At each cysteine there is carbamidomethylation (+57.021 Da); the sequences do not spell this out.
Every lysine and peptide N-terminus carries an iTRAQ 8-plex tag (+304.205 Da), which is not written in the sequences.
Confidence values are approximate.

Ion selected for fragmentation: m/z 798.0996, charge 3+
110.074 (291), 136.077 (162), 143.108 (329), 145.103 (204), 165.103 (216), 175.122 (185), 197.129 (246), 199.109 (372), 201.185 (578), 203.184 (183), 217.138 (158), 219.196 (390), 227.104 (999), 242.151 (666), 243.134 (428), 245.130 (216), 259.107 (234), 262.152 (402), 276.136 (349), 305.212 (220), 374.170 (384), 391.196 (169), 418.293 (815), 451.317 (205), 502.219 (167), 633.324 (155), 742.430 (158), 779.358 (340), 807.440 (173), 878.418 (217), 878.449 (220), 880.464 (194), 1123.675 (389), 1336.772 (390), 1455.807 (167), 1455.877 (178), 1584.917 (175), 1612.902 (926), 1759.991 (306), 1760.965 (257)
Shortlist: {"LTGKDVNFEFPEFQL": "90%"}
Elemental formula: C98[13C]14H170N24[15N]2O31
Calculated monoisotopic mass: 2391.2936 Da
Explained intensity: 33%
Bonds covered: 6 of 14
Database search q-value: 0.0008
Taxon: Felis catus
Observed mass: 2391.277 Da
Order not fixed by the main ion series: T2-D5, V6-N7, P11-L15
Ion assignments: 243.13 is y2-NH3; 305.21 is cleaved tag; 374.17 is EFP internal; 418.29 is b1; 633.32 is y5; 742.43 is b8++; 1123.68 is b5; 1336.77 is b7; 1612.90 is b9; 1759.99 is b10

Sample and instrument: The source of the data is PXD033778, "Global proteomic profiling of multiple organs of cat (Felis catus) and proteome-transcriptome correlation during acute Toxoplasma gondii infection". Sample: Felis catus. Sample details: time: 7 days post-infection. enzyme=trypsin. The instrument was TripleTOF 5600.